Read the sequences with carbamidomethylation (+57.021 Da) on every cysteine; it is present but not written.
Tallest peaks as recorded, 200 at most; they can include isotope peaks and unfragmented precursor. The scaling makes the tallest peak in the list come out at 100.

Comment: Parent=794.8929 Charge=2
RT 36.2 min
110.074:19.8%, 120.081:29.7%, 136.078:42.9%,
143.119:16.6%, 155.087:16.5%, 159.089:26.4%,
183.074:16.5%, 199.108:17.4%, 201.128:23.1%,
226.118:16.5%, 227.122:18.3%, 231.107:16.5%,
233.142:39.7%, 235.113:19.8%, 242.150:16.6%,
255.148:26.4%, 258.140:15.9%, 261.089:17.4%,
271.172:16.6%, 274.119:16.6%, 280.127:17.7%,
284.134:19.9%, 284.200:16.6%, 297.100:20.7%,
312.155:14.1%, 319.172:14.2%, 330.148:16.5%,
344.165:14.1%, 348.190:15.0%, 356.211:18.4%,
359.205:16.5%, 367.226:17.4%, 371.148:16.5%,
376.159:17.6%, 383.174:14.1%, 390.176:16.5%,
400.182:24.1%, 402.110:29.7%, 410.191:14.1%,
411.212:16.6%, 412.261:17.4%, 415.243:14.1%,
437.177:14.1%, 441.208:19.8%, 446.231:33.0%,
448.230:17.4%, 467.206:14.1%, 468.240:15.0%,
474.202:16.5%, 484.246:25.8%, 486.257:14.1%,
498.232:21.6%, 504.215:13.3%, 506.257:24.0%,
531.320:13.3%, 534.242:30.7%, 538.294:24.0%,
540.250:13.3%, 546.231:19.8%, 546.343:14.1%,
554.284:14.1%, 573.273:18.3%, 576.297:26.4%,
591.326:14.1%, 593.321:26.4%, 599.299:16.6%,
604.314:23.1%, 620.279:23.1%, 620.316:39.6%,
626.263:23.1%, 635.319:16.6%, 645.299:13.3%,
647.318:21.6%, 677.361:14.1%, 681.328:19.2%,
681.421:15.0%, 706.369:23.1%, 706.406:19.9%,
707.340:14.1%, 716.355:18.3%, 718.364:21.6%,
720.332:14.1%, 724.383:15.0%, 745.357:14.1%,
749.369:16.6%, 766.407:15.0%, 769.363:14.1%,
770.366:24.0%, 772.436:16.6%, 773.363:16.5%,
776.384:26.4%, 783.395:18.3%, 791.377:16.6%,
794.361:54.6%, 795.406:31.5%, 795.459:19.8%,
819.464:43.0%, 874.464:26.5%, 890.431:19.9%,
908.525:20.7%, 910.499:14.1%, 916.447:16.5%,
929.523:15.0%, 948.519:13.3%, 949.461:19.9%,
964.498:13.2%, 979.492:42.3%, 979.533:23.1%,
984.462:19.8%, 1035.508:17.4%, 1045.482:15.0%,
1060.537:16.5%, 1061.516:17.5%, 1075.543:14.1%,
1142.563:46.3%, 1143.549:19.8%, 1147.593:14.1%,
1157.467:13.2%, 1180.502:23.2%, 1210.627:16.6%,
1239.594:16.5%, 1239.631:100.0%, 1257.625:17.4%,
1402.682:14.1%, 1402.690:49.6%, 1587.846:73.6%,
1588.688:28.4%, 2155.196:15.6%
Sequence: VSYPYCLIFSSPR
Reliability: 99%
Mods: only the fixed ones
Theoretical neutral mass: 1587.7756 Da
Error: -2.7 ppm
Bond coverage: 8 of 12
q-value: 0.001
Observed mass: 1587.771 Da
Order not fixed by the main ion series: L7-F9, S11-R13
Labelled peaks: 120.081 -> imm F | 136.078 -> imm Y | 255.148 -> y(2)-NH3 | 348.190 -> int(IFS) | 359.205 -> y(3) | 446.231 -> y(4) | 620.316 -> y(10)++ | 647.318 -> int(PYCLI) | 745.357 -> y(12)++ | 819.464 -> y(7) | 979.492 -> y(8) | 1142.563 -> y(9) | 1143.549 -> b(9) | 1239.631 -> y(10) | 1402.690 -> y(11)

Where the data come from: Material from Taenia hydatigena was analysed. Cyst parts ground in liquid nitrogen with protease inhibitors, centrifuged, filtered; SDS-PAGE, gel bands in-gel digested; nanoLC-MS/MS on LTQ Orbitrap Velos, DDA top 8, HCD; Mascot search against Taenia solium database, iBAQ label-free quantification. The protease used was trypsin.